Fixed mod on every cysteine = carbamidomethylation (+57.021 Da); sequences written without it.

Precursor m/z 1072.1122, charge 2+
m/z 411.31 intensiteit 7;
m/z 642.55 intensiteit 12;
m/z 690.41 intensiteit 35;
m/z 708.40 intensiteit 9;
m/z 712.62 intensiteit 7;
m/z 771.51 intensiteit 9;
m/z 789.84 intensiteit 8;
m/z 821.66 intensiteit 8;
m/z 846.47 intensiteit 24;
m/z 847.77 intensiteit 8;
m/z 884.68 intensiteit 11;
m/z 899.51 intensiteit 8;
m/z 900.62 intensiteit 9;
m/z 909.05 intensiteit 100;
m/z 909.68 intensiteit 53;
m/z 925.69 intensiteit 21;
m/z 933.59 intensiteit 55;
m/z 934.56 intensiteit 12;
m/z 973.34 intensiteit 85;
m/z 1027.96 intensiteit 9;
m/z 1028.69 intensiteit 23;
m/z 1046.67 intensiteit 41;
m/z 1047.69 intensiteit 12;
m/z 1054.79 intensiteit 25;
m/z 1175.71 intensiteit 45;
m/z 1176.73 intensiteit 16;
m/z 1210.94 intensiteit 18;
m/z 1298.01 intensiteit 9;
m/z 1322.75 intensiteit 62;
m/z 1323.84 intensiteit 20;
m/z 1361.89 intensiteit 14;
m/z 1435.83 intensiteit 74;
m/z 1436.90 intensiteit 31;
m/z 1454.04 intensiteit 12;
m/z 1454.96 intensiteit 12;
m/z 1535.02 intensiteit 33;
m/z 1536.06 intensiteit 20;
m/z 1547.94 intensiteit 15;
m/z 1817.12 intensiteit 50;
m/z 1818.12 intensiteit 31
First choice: VVKPGKVLFEISGVSEEVAR
Estimated probability: 0.99
Chemical formula: C97H163N25O29 | Theoretical neutral mass: 2142.2049 Da | Precursor mass error: +2.3 ppm | Protein match: Large ribosomal subunit protein uL16 (rplP, P14577) | Taxon: Bacillus subtilis | Measured neutral mass: 2142.210 Da | Termini: one end was not made by the enzyme | Residues the ladder does not order: P4-K6, G13-V14, S15-R20
Explained peaks: y17++ 909.05; y18++ 973.34; y13 1435.83; y12 1322.75; y9 933.59; y17 1817.12; y11 1175.71; y10 1046.67; y6 690.41; y14 1535.02; y17 iso1 1818.12; y13 iso1 1436.90; y8 846.47; y10-H2O 1028.69; y14 iso1 1536.06; y12 iso1 1323.84; b11 1210.94; y11 iso1 1176.73; y10 iso1 1047.69; b14 1454.04; b14 iso1 1454.96; y9 iso1 934.56; b7 708.40; b12 1298.01; y7-H2O 771.51; b8 821.66

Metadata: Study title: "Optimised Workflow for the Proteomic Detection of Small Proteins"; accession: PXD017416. The analysed material came from Bacillus subtilis subsp. subtilis str. 168. Digestion protease: trypsin. Ions fragmented via CID. Fragment m/z values are accurate only to about 0.5.